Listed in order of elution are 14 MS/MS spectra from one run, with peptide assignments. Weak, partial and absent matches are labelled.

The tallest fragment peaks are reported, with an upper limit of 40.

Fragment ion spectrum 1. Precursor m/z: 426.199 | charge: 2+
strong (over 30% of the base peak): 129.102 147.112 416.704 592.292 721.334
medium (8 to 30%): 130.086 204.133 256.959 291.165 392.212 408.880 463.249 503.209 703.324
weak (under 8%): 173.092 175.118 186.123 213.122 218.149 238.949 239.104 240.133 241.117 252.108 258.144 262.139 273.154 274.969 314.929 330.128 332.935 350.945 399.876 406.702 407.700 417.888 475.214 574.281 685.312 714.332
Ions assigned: 147.112 [y1], 218.149 [y2], 714.332 [y6], 252.108 [b2], 503.209 [b4], 129.102 [y1-H2O], 130.086 [y1-NH3], 475.214 [a4]
Peptide matches: {"HNNHMAK": "98%"}
PTMs: none; Molecular formula: C34H54N14O10S; Share of listed intensity explained: 35%; Precursor neutral mass: 850.383 Da
Apparently also in the isolation window: KEEATSGK [z=2] - 204.133 [y2], 258.144 [b2], 291.165 [y3], 392.212 [y4], 463.249 [y5], 592.292 [y6], 703.324 [b7], 721.334 [y7]

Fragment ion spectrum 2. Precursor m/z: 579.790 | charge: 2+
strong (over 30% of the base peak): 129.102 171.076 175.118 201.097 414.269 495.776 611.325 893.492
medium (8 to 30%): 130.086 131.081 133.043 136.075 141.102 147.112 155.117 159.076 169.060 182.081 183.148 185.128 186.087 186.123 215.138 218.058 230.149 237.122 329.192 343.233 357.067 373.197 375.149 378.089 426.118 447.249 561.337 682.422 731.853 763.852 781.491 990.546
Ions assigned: 147.112 [y1], 682.422 [y6], 781.491 [y7], 218.058 [b2], 378.089 [b3], 129.102 [y1-H2O], 130.086 [y1-NH3], 133.043 [a1]
Peptide matches: {"C[+57.0215]GC[+57.0215]VATHLLK": "90%"}
PTMs: carbamidomethylation on C1 and carbamidomethylation on C3; Molecular formula: C48H83N15O14S2; Share of listed intensity explained: 26%; Species: Mus musculus; Precursor neutral mass: 1157.565 Da

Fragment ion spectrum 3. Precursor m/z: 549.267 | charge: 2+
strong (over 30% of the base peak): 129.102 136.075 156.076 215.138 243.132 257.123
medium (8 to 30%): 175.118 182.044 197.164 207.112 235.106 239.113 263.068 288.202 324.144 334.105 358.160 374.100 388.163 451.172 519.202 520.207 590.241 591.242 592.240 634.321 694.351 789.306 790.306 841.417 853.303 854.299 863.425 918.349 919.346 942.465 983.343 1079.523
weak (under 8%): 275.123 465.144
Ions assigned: 634.321 [y5], 863.425 [y7], 235.106 [b2], 129.102 [y1-H2O], 207.112 [a2], 136.075 [Y immonium]
Peptide matches: {"YATQLMNEK": "90%"}
PTMs: none; Molecular formula: C47H76N12O16S; Share of listed intensity explained: 18%; Species: Mus musculus; Precursor neutral mass: 1096.519 Da

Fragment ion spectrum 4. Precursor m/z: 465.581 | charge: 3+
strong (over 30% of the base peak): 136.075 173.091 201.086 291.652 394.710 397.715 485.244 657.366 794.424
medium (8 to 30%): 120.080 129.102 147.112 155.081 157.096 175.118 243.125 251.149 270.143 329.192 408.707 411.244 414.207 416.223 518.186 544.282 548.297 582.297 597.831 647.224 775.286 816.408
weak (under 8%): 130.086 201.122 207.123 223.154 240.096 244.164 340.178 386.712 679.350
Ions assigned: 175.118 [y1], 329.192 [y3], 416.223 [y4], 544.282 [y5], 657.366 [y6], 794.424 [y7], 397.715 [y7(2+)], 548.297 [y10(2+)], 597.831 [y11(2+)], 201.086 [b2], 173.091 [a2]
Peptide matches: {"AEVSTIHLQSPGR": "99%"}
PTMs: none; Molecular formula: C59H99N19O20; Share of listed intensity explained: 36%; Species: Mus musculus; Precursor neutral mass: 1393.721 Da

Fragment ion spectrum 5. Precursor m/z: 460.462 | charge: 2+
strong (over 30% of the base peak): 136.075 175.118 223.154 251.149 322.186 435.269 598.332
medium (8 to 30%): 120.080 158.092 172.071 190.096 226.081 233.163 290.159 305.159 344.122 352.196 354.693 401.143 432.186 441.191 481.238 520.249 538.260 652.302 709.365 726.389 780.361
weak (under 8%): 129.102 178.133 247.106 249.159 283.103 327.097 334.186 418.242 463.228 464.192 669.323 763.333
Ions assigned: none made
Peptide matches: unknown
Precursor neutral mass: 918.909 Da
A peptide near this m/z would explain some peaks: HLTEGNQYLFR [z=3] - 175.118 [y1], 251.149 [b2], 322.186 [y2], 352.196 [b3], 435.269 [y3], 481.238 [b4], 538.260 [b5], 598.332 [y4], 652.302 [b6], 726.389 [y5], 780.361 [b7]

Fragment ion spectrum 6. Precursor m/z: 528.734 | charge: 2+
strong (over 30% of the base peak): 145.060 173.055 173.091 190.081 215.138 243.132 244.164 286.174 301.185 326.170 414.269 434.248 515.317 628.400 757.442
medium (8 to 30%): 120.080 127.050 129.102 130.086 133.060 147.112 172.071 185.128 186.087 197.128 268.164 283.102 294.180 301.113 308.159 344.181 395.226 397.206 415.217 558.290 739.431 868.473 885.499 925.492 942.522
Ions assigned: 147.112 [y1], 294.180 [y2], 395.226 [y3], 558.290 [y4], 129.102 [y1-H2O], 130.086 [y1-NH3], 120.080 [F immonium]
Peptide matches: {"[-17.0265]-QDSGQYTFK": "90%"}
PTMs: cyclisation to pyroglutamate on the N-terminus; Molecular formula: C47H65N11O17; Share of listed intensity explained: 11%; Species: Mus musculus; Precursor neutral mass: 1055.453 Da

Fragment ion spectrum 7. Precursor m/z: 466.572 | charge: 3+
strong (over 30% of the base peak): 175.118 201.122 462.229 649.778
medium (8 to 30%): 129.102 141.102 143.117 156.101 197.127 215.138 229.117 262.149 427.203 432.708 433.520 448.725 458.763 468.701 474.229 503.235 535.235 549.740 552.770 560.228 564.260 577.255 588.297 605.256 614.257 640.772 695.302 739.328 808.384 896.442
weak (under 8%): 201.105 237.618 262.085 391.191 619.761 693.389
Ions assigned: 175.118 [y1], 262.149 [y2], 474.229 [y4], 237.618 [y4(2+)], 896.442 [y8], 448.725 [y8(2+)], 391.191 [y7-H2O(2+)], 215.138 [a2]
Peptide matches: {"LEMKPPDIPDSR": "90%"}
PTMs: none; Molecular formula: C60H100N16O20S; Share of listed intensity explained: 19%; Species: Mus musculus; Precursor neutral mass: 1396.694 Da
Apparently also in the isolation window: DIVNM[+15.9949]LMHHDR [z=3] - 229.117 [b2], 427.203 [y3], 564.260 [y4], 695.302 [y5], 808.384 [y6]

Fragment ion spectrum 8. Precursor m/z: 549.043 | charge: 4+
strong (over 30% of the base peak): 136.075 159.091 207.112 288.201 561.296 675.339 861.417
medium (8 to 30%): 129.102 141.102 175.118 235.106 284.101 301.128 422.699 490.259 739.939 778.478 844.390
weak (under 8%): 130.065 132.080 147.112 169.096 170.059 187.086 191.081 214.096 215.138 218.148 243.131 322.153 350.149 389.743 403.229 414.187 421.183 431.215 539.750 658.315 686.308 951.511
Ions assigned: 147.112 [y1], 218.148 [y2], 951.511 [y9], 243.131 [b2], 129.102 [y1-H2O], 215.138 [a2]
Peptide matches: {"IEAQNKPFDAKSSVFVVDAK": "60%"}
Precursor neutral mass: 2192.143 Da
Apparently also in the isolation window: AYWNASDLR [z=2] - 175.118 [y1], 235.106 [b2], 288.201 [y2], 403.229 [y3], 490.259 [y4], 561.296 [y5], 675.339 [y6], 861.417 [y7]

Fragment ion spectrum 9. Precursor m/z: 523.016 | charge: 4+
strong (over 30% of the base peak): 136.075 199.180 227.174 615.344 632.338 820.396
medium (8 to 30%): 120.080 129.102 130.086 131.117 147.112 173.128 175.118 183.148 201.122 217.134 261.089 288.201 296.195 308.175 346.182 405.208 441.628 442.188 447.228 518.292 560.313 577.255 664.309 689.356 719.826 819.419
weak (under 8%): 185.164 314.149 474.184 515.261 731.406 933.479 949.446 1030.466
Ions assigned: 175.118 [y1], 405.208 [y3], 518.292 [y4], 615.344 [y5], 308.175 [y5(2+)], 129.102 [b2(2+)], 1030.466 [b9], 949.446 [b17-NH3(2+)], 120.080 [F immonium]
Peptide matches: {"KKGEAEEEEPFSLPLTER": "90%"}
PTMs: none; Molecular formula: C91H145N23O33; Share of listed intensity explained: 21%; Species: Mus musculus; Precursor neutral mass: 2088.035 Da

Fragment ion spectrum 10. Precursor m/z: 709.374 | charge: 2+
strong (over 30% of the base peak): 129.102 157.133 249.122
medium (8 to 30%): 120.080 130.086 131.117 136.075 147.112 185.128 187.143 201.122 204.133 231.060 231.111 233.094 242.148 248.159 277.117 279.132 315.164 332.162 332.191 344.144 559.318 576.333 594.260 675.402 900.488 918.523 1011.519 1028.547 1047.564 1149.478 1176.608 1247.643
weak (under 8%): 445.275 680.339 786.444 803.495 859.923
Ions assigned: 147.112 [y1], 204.133 [y2], 332.191 [y3], 445.275 [y4], 559.318 [y5], 786.444 [y7], 900.488 [y8], 1028.547 [y9], 277.117 [b2], 129.102 [y1-H2O], 130.086 [y1-NH3], 315.164 [y3-NH3], 1011.519 [y9-NH3], 249.122 [a2], 120.080 [F immonium]
Peptide matches: {"EFLQNNLNLQGK": "99%"}
PTMs: none; Molecular formula: C62H100N18O20; Share of listed intensity explained: 40%; Species: Mus musculus; Precursor neutral mass: 1416.733 Da
Apparently also in the isolation window: ALQEAHQQTLDDLQAEEDKVNTLTK [z=4] - 185.128 [b2], 248.159 [y2], 576.333 [y5], 675.402 [y6], 803.495 [y7], 918.523 [y8], 1047.564 [y9], 1176.608 [y10], 1247.643 [y11]

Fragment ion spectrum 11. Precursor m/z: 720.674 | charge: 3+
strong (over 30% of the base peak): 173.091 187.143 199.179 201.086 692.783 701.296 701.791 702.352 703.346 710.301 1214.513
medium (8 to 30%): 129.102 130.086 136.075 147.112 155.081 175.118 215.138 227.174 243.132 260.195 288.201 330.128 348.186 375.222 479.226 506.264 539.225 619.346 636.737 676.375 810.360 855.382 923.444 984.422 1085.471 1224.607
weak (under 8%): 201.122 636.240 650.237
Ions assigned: 147.112 [y1], 260.195 [y2], 375.222 [y3], 506.264 [y4], 619.346 [y5], 201.086 [b2], 330.128 [b3], 129.102 [y1-H2O], 130.086 [y1-NH3], 173.091 [a2]
Peptide matches: {"AEEVASHTEADSSNIIMDLK": "90%"}
PTMs: none; Molecular formula: C89H146N24O36S; Share of listed intensity explained: 23%; Species: Mus musculus; Precursor neutral mass: 2159.000 Da

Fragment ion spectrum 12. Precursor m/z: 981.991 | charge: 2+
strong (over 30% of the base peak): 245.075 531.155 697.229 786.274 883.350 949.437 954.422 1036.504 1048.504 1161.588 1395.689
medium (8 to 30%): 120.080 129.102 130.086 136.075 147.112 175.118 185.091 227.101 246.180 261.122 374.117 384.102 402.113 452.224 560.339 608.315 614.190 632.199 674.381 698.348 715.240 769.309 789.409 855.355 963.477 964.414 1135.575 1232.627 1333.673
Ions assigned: 175.118 [y1], 1036.504 [y10], 1135.575 [y11], 1395.689 [y13], 698.348 [y13(2+)], 136.075 [Y immonium]
Peptide matches: {"LLDPEPYVGEMSTATLAR": "60%"}
Precursor neutral mass: 1961.967 Da

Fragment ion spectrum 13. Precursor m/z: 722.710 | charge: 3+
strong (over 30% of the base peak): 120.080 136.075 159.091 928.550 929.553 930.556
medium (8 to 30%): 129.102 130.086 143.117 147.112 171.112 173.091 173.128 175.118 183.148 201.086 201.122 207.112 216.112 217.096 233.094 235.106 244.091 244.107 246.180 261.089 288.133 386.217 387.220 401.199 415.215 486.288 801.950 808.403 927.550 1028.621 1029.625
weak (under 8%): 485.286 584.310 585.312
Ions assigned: 147.112 [y1], 246.180 [y2], 801.950 [y15(2+)], 235.106 [b2], 129.102 [y1-H2O], 130.086 [y1-NH3], 217.096 [b2-H2O], 288.133 [b3-H2O], 207.112 [a2], 120.080 [F immonium]
Peptide matches: {"FSAEESGIGFHNLFITGLVK": "60%"}
Precursor neutral mass: 2165.108 Da

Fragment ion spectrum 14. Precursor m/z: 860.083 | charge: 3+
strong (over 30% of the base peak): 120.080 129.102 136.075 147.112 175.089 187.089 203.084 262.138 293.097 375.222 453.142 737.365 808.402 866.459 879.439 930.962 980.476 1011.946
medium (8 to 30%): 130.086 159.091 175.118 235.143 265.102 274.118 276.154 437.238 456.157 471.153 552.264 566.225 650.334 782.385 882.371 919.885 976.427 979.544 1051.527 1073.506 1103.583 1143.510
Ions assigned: 147.112 [y1], 262.138 [y2], 375.222 [y3], 866.459 [y7], 979.544 [y8], 930.962 [y17(2+)], 203.084 [b2], 129.102 [y1-H2O], 130.086 [y1-NH3], 175.089 [a2], 437.238 [internal EPPL], 552.264 [internal PPLED], 136.075 [Y immonium], 159.091 [W immonium]
Peptide matches: {"AMLSWEPPLEDGGSEITNYIIDK": "90%"}
PTMs: none; Molecular formula: C115H176N26O39S; Share of listed intensity explained: 42%; Species: Mus musculus; Precursor neutral mass: 2577.227 Da

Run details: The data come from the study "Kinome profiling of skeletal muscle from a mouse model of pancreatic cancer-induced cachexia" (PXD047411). The sample originates from Mus musculus. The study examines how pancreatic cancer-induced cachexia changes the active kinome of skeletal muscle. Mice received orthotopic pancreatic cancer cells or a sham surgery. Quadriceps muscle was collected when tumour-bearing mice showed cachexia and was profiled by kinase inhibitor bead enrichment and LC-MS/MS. The sample: strain: C57BL/6J; material: quadriceps muscle; extract: multiplexed kinase inhibitor bead enrichment. Protein digestion was performed with trypsin. The fragmentation method was HCD, and the measurements were made on Q Exactive HF.